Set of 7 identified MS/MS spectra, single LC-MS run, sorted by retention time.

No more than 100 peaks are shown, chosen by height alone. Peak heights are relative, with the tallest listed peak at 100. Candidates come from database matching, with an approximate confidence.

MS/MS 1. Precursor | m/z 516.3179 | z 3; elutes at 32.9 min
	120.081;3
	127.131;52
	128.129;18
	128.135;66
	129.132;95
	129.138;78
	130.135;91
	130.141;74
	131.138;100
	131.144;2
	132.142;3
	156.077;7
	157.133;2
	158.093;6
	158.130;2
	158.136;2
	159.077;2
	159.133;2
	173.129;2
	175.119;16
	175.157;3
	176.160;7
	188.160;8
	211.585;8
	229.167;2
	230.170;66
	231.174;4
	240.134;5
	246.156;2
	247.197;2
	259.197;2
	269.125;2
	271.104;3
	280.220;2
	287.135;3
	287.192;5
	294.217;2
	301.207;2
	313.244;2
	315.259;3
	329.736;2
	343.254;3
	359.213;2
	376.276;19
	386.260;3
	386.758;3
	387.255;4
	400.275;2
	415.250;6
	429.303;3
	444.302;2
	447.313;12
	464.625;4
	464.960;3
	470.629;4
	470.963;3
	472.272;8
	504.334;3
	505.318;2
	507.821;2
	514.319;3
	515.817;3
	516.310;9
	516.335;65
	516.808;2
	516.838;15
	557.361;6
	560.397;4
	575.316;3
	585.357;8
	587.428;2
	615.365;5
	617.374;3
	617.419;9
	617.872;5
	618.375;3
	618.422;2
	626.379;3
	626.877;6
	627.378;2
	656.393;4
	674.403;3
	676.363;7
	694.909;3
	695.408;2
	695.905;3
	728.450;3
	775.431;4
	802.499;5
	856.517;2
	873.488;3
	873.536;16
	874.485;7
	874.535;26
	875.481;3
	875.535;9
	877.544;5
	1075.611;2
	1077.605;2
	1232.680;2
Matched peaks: y1 at 156.077 | y2 at 271.104 | y4 at 775.431 | b1 at 587.428 | b1++ at 294.217 | b2++ at 329.736 | immonium F at 120.081 | intact tag at 230.170 | reporter ion at 127.131 | reporter ion at 128.129 | reporter ion at 128.135 | reporter ion at 129.132 | reporter ion at 129.138 | reporter ion at 130.135 | reporter ion at 130.141 | reporter ion at 131.138 | reporter ion at 131.144 | reporter ion isotope at 132.142 | intact tag isotope at 231.174
Sequence: [TMT6plex]-K[TMT6plex]ANFK[TMT6plex]DH (strong)
Mods: a TMT 6/10/11-plex tag on the N-terminus, a TMT 6/10/11-plex tag on K1 and a TMT 6/10/11-plex tag on K5
Precursor error: +5.3 ppm
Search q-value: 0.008
Protein match: Enoyl-CoA hydratase, mitochondrial (Echs1, Q8BH95)
Residues: 284-290
Measured neutral mass: 1545.932 Da

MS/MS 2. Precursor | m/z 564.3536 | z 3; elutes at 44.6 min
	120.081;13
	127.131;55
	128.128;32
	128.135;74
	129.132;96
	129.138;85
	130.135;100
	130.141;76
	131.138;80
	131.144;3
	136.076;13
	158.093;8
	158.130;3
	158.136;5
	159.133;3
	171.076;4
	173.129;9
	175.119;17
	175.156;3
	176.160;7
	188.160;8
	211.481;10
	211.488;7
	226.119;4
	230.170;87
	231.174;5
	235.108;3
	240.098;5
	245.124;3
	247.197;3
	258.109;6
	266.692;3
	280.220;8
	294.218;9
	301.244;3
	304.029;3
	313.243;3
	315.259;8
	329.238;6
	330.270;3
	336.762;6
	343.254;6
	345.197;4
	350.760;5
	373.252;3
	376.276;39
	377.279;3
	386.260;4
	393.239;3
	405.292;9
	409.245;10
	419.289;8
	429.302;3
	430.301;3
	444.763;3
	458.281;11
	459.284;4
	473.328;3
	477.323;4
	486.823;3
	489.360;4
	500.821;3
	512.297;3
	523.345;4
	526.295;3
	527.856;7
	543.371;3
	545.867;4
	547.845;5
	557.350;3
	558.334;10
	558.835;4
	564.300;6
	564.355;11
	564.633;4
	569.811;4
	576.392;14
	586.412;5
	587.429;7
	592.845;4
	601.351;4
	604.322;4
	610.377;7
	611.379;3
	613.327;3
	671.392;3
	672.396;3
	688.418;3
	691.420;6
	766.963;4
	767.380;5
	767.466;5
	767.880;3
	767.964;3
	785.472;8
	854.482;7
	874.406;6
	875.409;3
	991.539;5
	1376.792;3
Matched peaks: y1 at 376.276 | y2 at 489.360 | y3 at 576.392 | y4 at 691.420 | y5 at 854.482 | y6 at 991.539 | b1 at 587.429 | b1++ at 294.218 | b2++ at 350.760 | b3++ at 419.289 | b4++ at 500.821 | b5++ at 558.334 | b6-H2O++ at 592.845 | prec+++ at 564.355 | immonium Y at 136.076 | intact tag at 230.170 | reporter ion at 127.131 | reporter ion at 128.128 | reporter ion at 128.135 | reporter ion at 129.132 | reporter ion at 129.138 | reporter ion at 130.135 | reporter ion at 130.141 | reporter ion at 131.138 | reporter ion at 131.144 | intact tag isotope at 231.174 | y1 isotope at 377.279 | b5++ isotope at 558.835
Sequence: [TMT6plex]-K[TMT6plex]IHYDSIK[TMT6plex] (very strong)
Mods: a TMT 6/10/11-plex tag on the N-terminus, a TMT 6/10/11-plex tag on K1 and a TMT 6/10/11-plex tag on K8
Precursor error: +0.2 ppm
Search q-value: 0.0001
Protein match: Dimethylglycine dehydrogenase, mitochondrial (Dmgdh, Q9DBT9)
Residues: 100-107
Measured neutral mass: 1690.039 Da

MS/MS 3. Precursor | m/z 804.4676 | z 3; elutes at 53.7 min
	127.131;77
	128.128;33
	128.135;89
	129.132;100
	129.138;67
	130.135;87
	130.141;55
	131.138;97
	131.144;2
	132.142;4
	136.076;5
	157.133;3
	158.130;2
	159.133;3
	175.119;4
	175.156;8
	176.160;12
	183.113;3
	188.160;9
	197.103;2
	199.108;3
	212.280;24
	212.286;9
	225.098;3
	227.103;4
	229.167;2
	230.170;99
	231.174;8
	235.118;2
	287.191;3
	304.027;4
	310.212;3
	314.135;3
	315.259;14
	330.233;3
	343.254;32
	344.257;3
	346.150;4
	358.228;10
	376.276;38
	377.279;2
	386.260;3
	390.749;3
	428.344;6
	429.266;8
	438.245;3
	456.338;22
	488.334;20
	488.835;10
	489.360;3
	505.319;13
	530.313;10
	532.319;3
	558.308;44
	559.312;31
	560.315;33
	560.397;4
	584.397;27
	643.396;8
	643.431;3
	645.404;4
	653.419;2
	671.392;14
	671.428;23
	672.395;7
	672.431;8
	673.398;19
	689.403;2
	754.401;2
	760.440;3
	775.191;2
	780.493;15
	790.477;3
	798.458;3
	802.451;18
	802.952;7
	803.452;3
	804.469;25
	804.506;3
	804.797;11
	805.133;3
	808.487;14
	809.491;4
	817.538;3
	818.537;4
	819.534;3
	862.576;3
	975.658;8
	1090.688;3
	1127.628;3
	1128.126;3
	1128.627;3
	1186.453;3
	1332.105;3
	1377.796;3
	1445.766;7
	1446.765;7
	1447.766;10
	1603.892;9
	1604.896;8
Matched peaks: y1 at 376.276 | y2 at 505.319 | y3 at 862.576 | y4 at 975.658 | y4++ at 488.334 | y5 at 1090.688 | y8 at 1377.796 | y8++ at 689.403 | y10 at 1603.892 | y10++ at 802.451 | b1 at 343.254 | b2 at 456.338 | b3 at 584.397 | b4 at 671.428 | b5 at 808.487 | b4-H2O at 653.419 | b5-H2O at 790.477 | a1 at 315.259 | a2 at 428.344 | a4 at 643.431 | a5 at 780.493 | prec-H2O+++ at 798.458 | prec+++ at 804.469 | int PES at 314.135 | intact tag at 230.170 | reporter ion at 127.131 | reporter ion at 128.128 | reporter ion at 128.135 | reporter ion at 129.132 | reporter ion at 129.138 | reporter ion at 130.135 | reporter ion at 130.141 | reporter ion at 131.138 | reporter ion at 131.144 | reporter ion isotope at 132.142 | intact tag isotope at 231.174 | b1 isotope at 344.257 | y1 isotope at 377.279 | y4++ isotope at 488.835 | b4 isotope at 672.431 | y10++ isotope at 802.952 | y10++ 2nd isotope at 803.452 | prec+++ isotope at 804.797 | prec+++ 2nd isotope at 805.133 | b5 isotope at 809.491 | y10 isotope at 1604.896
Sequence: [TMT6plex]-LIQSHPESAEDLK[TMT6plex]EK[TMT6plex] (strong)
Mods: a TMT 6/10/11-plex tag on the N-terminus, a TMT 6/10/11-plex tag on K13 and a TMT 6/10/11-plex tag on K15
Precursor error: +5.5 ppm
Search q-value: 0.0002
Protein match: Spectrin alpha chain, non-erythrocytic 1 (Sptan1, P16546)
Residues: 1299-1313
Measured neutral mass: 2410.381 Da

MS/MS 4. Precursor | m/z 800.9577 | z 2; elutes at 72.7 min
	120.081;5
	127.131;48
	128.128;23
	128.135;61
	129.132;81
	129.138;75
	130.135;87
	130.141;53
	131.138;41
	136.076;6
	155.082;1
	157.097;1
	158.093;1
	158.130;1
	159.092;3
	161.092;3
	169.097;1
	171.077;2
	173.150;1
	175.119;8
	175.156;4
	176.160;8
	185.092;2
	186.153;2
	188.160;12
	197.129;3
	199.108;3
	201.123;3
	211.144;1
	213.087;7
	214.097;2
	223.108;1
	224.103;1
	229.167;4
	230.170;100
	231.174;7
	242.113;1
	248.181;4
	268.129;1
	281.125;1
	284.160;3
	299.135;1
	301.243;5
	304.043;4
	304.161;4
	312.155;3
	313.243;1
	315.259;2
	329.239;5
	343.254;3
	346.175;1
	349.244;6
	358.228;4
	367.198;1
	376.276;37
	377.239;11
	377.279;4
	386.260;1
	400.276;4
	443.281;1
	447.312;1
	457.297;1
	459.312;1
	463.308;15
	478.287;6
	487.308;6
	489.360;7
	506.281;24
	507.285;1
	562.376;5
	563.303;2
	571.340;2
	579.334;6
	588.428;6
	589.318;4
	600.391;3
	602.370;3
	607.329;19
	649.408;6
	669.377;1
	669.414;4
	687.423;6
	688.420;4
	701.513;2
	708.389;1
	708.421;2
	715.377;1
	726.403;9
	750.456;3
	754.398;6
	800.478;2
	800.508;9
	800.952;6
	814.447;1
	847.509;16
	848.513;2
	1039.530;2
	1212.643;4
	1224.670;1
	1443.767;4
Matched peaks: y1 at 376.276 | y2 at 463.308 | y3 at 562.376 | y4 at 649.408 | y5 at 750.456 | y6 at 847.509 | y9 at 1224.670 | b1 at 377.239 | b2 at 506.281 | b3 at 607.329 | b4 at 754.398 | b7 at 1039.530 | b3-H2O at 589.318 | a1 at 349.244 | a2 at 478.287 | a3 at 579.334 | a4 at 726.403 | prec++ at 800.952 | int TFP at 346.175 | immonium F at 120.081 | intact tag at 230.170 | reporter ion at 127.131 | reporter ion at 128.128 | reporter ion at 128.135 | reporter ion at 129.132 | reporter ion at 129.138 | reporter ion at 130.135 | reporter ion at 130.141 | reporter ion at 131.138 | intact tag isotope at 231.174 | y1 isotope at 377.279 | b2 isotope at 507.285 | y6 isotope at 848.513
Sequence: [TMT6plex]-FETFPTSVSK[TMT6plex] (strong)
Mods: a TMT 6/10/11-plex tag on the N-terminus and a TMT 6/10/11-plex tag on K10
Precursor error: +5.9 ppm
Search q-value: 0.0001
Measured neutral mass: 1599.901 Da

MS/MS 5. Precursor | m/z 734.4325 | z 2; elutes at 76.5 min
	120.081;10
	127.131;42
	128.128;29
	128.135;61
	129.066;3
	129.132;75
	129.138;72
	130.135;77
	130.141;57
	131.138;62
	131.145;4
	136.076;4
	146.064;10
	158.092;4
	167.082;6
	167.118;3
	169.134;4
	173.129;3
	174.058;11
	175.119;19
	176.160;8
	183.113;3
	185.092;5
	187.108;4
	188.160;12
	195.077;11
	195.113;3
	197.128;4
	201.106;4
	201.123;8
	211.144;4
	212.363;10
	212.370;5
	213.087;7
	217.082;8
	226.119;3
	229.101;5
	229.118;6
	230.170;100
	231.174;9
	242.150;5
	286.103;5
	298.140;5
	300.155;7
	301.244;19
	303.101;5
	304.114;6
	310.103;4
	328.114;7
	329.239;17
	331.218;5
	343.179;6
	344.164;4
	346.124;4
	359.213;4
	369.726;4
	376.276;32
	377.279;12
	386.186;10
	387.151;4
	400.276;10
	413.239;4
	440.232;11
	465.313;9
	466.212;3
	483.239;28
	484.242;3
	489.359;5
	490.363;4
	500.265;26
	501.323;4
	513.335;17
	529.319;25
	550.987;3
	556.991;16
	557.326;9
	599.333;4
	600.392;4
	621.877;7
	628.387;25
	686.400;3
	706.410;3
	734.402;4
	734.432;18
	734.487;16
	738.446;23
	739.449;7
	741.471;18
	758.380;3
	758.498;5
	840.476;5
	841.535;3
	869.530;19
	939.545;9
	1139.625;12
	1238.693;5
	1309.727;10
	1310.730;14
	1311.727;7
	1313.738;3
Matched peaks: y1 at 175.119 | y4 at 500.265 | y5 at 599.333 | y7 at 840.476 | y8 at 939.545 | y10 at 1139.625 | b1 at 329.239 | b2 at 400.276 | b3 at 529.319 | b4 at 628.387 | b5 at 741.471 | b6 at 869.530 | y1-NH3 at 158.092 | y3-NH3 at 386.186 | y4-NH3 at 483.239 | a1 at 301.244 | a3 at 501.323 | a4 at 600.392 | a6 at 841.535 | prec++ at 734.432 | int AEV at 300.155 | int AEVL at 413.239 | intact tag at 230.170 | reporter ion at 127.131 | reporter ion at 128.128 | reporter ion at 128.135 | reporter ion at 129.132 | reporter ion at 129.138 | reporter ion at 130.135 | reporter ion at 130.141 | reporter ion at 131.138 | reporter ion at 131.145 | intact tag isotope at 231.174 | y4-NH3 isotope at 484.242
Sequence: [TMT6plex]-VAEVLQVPPMR (very strong)
Mods: a TMT 6/10/11-plex tag on the N-terminus
Precursor error: +1.5 ppm
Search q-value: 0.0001
Protein match: NADH dehydrogenase [ubiquinone] flavoprotein 2, mitochondrial (Ndufv2, Q9D6J6)
Residues: 100-110
Measured neutral mass: 1466.850 Da

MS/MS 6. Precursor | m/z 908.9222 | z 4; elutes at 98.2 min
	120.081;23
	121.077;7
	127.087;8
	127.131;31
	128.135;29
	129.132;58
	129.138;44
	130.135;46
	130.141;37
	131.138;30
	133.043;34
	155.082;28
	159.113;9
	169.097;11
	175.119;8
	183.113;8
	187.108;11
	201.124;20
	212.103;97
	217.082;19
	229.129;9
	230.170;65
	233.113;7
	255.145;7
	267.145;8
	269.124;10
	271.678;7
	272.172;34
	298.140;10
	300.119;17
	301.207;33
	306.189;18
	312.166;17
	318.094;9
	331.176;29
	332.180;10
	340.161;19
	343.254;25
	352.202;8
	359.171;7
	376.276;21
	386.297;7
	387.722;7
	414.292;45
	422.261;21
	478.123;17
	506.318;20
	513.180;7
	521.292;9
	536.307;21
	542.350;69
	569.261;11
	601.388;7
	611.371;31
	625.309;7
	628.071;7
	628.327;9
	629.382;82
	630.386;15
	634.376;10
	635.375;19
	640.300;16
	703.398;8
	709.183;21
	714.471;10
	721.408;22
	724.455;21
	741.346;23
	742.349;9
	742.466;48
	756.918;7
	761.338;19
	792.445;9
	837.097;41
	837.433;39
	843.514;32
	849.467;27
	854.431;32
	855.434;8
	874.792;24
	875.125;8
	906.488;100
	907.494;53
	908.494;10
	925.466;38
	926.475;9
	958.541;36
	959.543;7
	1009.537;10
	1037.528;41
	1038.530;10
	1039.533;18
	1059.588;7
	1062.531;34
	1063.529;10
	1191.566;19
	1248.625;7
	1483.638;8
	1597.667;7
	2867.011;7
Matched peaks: y1 at 175.119 | y2 at 272.172 | y4 at 569.261 | y5 at 640.300 | y6 at 741.346 | y7 at 854.431 | y8 at 925.466 | y9 at 1062.531 | y10 at 1191.566 | y13 at 1597.667 | b1 at 301.207 | b2 at 414.292 | b3 at 542.350 | b4 at 629.382 | b5 at 742.466 | b6 at 843.514 | b7 at 958.541 | b8 at 1059.588 | y2-NH3 at 255.145 | b4-H2O at 611.371 | b5-H2O at 724.455 | a2 at 386.297 | a4 at 601.388 | a5 at 714.471 | int SDD at 318.094 | int C[Carbamidomethyl]SDD at 478.123 | immonium C(cam) at 133.043 | intact tag at 230.170 | reporter ion at 127.131 | reporter ion at 128.135 | reporter ion at 129.132 | reporter ion at 129.138 | reporter ion at 130.135 | reporter ion at 130.141 | reporter ion at 131.138 | b4 isotope at 630.386 | y6 isotope at 742.349 | y7 isotope at 855.434 | y8 isotope at 926.475 | b7 isotope at 959.543 | y9 isotope at 1063.529
Sequence: [TMT6plex]-AIQSLTDTC[Carbamidomethyl]SDDLSVVTDC[Carbamidomethyl]MEHALTAC[Carbamidomethyl]HPR (very strong)
Mods: a TMT 6/10/11-plex tag on the N-terminus, carbamidomethylation on C9, carbamidomethylation on C19 and carbamidomethylation on C27
Precursor error: +0.5 ppm
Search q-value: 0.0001
Protein match: Retinol dehydrogenase 7 (Rdh7, O88451)
Residues: 248-277
Measured neutral mass: 3631.660 Da

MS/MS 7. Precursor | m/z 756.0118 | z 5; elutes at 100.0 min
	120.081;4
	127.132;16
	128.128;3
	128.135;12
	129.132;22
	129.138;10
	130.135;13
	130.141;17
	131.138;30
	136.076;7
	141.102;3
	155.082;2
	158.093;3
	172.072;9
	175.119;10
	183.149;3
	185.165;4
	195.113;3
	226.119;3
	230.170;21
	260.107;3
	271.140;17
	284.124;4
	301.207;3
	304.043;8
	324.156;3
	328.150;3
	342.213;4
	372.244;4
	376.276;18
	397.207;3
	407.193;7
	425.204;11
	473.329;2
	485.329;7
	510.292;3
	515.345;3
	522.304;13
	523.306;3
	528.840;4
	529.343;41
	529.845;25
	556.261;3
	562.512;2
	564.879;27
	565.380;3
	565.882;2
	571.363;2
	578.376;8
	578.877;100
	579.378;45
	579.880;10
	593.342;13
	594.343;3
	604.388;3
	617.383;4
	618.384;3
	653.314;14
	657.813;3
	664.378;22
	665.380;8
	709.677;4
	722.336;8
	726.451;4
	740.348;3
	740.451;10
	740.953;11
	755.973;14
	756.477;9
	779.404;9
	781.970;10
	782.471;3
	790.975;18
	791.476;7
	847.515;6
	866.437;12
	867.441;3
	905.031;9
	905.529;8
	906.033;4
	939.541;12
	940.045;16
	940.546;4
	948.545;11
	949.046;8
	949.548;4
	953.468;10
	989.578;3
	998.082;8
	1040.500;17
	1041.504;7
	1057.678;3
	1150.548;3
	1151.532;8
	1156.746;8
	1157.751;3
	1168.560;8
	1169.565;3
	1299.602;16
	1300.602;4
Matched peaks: y1 at 175.119 | y4 at 522.304 | y5 at 593.342 | y6 at 664.378 | y7 at 779.404 | y8 at 866.437 | y9 at 953.468 | y10 at 1040.500 | y11 at 1168.560 | y12 at 1299.602 | b1 at 301.207 | b2 at 372.244 | b3 at 485.329 | b7 at 1057.678 | b7++ at 529.343 | b8 at 1156.746 | b8++ at 578.877 | b11++ at 740.451 | b12++ at 790.975 | b13++ at 847.515 | b14++ at 905.031 | b15++ at 948.545 | b16++ at 998.082 | y1-NH3 at 158.093 | y3-NH3 at 342.213 | y11-H2O at 1150.548 | y11-NH3 at 1151.532 | b12-H2O++ at 781.970 | b15-H2O++ at 939.541 | int GN at 172.072 | int PP at 195.113 | int MQ at 260.107 | int VGN at 271.140 | int PPE at 324.156 | int PET at 328.150 | int PPET at 425.204 | int PETID at 556.261 | int PPETID at 653.314 | immonium Y at 136.076 | intact tag at 230.170 | reporter ion at 127.132 | reporter ion at 128.128 | reporter ion at 128.135 | reporter ion at 129.132 | reporter ion at 129.138 | reporter ion at 130.135 | reporter ion at 130.141 | reporter ion at 131.138 | y4 isotope at 523.306 | b7++ isotope at 529.845 | b8++ isotope at 579.378 | b8++ 2nd isotope at 579.880 | y5 isotope at 594.343 | y6 isotope at 665.380 | b11++ isotope at 740.953 | b12-H2O++ isotope at 782.471 | b12++ isotope at 791.476 | y8 isotope at 867.441 | b14++ isotope at 905.529 | b14++ 2nd isotope at 906.033 | b15-H2O++ isotope at 940.045 | b15-H2O++ 2nd isotope at 940.546 | b15++ isotope at 949.046 | b15++ 2nd isotope at 949.548 | y10 isotope at 1041.504 | b8 isotope at 1157.751 | y11 isotope at 1169.565 | y12 isotope at 1300.602
Sequence: [TMT6plex]-AALSAGK[TMT6plex]VPPETIDSVIVGNVMQSSSDAAYLAR (very strong)
Mods: a TMT 6/10/11-plex tag on the N-terminus and a TMT 6/10/11-plex tag on K7
Precursor error: -0.1 ppm
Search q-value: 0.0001
Protein match: 3-ketoacyl-CoA thiolase, mitochondrial (Acaa2, Q8BWT1)
Residues: 39-71
Measured neutral mass: 3775.023 Da

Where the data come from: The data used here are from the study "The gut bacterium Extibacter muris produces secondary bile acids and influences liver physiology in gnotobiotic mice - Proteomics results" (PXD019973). The sample analysed here came from Mus musculus. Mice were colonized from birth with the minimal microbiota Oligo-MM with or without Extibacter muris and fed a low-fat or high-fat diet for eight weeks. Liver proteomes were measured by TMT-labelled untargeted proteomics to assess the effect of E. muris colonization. The sample: material: liver. The proteins were cleaved with trypsin. Run on Q Exactive HF.